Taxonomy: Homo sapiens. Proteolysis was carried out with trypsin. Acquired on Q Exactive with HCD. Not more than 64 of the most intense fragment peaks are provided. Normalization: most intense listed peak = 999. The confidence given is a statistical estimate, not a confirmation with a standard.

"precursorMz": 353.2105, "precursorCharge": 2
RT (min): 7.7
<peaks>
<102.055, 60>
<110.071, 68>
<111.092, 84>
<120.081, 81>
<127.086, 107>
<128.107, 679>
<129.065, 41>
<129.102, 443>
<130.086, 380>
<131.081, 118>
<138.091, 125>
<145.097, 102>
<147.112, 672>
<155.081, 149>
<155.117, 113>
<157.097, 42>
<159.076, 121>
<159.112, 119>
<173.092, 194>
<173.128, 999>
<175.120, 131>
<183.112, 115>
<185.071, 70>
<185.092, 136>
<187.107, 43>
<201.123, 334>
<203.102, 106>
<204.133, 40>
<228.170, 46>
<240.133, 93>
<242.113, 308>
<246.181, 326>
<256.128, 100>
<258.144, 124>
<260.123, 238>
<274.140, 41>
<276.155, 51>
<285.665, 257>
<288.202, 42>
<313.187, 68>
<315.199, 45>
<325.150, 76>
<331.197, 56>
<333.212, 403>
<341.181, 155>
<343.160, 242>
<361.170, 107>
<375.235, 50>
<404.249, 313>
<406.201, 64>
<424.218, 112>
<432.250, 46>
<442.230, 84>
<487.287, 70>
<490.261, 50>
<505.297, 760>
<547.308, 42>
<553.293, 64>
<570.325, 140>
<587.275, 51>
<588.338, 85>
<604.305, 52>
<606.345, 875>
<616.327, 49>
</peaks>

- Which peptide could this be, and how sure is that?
  VTTASVK 99%

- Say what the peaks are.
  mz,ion
129.102,y1-18
130.086,y1-17
131.081,int. AS-28
145.097,int. TA-28
147.112,y1
155.081,int. TA-18
159.076,int. AS
159.112,int. SV-28
173.092,int. TA
173.128,a2
183.112,b2-18
185.092,int. TT-18
187.107,int. SV
201.123,b2
203.102,int. TT
228.170,y2-18
240.133,int. ASV-18
242.113,int. TAS-18
246.181,y2
256.128,int. TTA-18
258.144,int. ASV
260.123,int. TAS
274.140,int. TTA
315.199,y3-18
333.212,y3
361.170,int. TTAS
404.249,y4
442.230,b5-18
487.287,y5-18
505.297,y5
588.338,y6-18
606.345,y6

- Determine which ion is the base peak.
  Peak at m/z 173.128, assigned a2: the first 2 residues (VT), charge 1+, minus CO.

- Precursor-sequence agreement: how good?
  Error in ppm: -0.6 (calculated m/z 353.2107).